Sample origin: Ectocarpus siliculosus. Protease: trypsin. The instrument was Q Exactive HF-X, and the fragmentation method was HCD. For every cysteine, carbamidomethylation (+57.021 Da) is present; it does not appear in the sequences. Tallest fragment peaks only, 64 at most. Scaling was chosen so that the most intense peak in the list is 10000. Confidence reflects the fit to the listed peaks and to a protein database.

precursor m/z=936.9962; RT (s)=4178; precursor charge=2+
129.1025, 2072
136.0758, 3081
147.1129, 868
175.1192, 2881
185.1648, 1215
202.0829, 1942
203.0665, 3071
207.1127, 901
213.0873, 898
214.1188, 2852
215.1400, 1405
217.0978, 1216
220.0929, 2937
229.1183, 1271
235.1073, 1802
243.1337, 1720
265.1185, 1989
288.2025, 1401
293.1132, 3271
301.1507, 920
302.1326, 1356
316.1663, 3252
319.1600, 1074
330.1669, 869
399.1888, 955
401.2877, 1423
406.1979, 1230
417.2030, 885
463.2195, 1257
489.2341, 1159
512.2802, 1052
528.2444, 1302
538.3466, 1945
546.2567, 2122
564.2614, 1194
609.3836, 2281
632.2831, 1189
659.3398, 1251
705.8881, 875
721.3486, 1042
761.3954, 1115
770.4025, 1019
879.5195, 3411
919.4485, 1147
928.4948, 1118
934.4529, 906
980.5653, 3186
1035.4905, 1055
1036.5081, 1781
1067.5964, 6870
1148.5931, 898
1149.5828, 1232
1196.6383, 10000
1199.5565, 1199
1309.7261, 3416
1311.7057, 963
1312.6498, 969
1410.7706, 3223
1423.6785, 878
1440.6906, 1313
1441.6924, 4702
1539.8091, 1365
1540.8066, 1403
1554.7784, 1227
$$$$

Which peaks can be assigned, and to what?
175.1192 (y1); 207.1127 (a2); 214.1188 (internal NV); 215.1400 (internal TI); 217.0978 (b2-H2O); 229.1183 (internal VE); 235.1073 (b2); 243.1337 (internal IE); 288.2025 (y2); 316.1663 (b3-H2O); 330.1669 (internal VET); 401.2877 (y3); 463.2195 (b4); 538.3466 (y4); 546.2567 (b5-H2O); 564.2614 (b5); 609.3836 (y5); 659.3398 (b6-H2O); 705.8881 (y13++); 879.5195 (y8); 980.5653 (y9); 1067.5964 (y10); 1196.6383 (y11); 1309.7261 (y12); 1410.7706 (y13); 1539.8091 (y14); 1540.8066 (y14 M+1)

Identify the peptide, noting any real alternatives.
FSVETIESTGNVAHLLR
How sure: almost certain, 99%
Close rivals: n/a

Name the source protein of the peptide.
Uncharacterized protein (Esi_0016_0019, D7FLH0), residues 156 to 172.